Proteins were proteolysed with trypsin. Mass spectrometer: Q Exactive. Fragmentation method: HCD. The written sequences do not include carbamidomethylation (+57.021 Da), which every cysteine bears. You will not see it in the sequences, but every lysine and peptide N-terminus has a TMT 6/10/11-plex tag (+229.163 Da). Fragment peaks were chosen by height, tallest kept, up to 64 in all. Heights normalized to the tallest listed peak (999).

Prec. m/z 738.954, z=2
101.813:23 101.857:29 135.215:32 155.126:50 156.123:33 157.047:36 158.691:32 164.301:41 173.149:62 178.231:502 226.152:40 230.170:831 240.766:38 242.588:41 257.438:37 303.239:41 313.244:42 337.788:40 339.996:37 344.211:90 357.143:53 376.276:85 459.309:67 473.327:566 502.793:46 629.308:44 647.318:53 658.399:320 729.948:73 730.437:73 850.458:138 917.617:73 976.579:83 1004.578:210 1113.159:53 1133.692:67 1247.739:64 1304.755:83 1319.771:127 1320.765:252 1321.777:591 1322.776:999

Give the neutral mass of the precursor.
Result 1475.893 Da; calc: (m/z − 1.00728) × 2.

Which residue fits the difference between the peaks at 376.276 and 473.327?
The gap is 97.051, which matches proline (P), residue mass 97.053.

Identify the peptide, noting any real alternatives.
NSESKPK
ID confidence: 95%
Next best: nothing close

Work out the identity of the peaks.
{"whole tag": 230.170, "b1": 344.211, "y1": 376.276, "y4^2": 459.309, "y2": 473.327, "b5^2": 502.793, "b4-18": 629.308, "b4": 647.318, "precursor-18^2": 729.948, "precursor-17^2": 730.437, "y4": 917.617, "a5": 976.579, "b5": 1004.578, "y6": 1133.692}

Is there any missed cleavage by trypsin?
No missed sites.